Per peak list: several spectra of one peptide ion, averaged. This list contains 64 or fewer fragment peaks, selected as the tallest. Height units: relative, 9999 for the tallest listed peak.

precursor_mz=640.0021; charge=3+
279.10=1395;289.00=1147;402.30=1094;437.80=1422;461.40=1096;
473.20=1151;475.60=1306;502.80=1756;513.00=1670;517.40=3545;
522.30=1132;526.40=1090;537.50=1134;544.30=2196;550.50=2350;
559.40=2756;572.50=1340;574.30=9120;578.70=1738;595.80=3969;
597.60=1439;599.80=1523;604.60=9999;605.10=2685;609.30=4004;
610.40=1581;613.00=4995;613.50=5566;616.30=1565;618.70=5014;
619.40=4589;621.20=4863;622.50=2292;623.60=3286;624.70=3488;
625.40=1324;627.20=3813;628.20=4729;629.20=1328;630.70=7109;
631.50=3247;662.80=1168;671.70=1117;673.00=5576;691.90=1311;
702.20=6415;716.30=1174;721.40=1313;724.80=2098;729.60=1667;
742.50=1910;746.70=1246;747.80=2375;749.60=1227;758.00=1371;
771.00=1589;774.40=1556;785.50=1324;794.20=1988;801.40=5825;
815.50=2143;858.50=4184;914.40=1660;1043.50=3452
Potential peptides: {"ALQEFLVLETEAGDINR": 0.99}
Modified residues: none | Matched intensity: 29% | Protein match: Multisite-specific tRNA:(cytosine-C(5))-methyltransferase trm4a (trm4a, Q9HGQ2) | Location: 127-143 | Organism: Schizosaccharomyces pombe | Stretches of unproven order: A1-L6, E11-A12, N16-R17
Assigned peaks:
y(5): 574.30
b(6): 702.20
b(7): 801.40
b(12)++: 673.00
y(11)++: 609.30
y(4): 517.40
b(9): 1043.50
y(10)++: 559.40
b(15)++: 815.50
y(9)++: 502.80
b(8): 914.40
y(7): 774.40
y(2): 289.00
b(9)++: 522.30
y(3): 402.30

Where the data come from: In terms of species, the sample is from Schizosaccharomyces pombe. Spectra were acquired by CID fragmentation. Fragment m/z values are accurate only to about 0.5.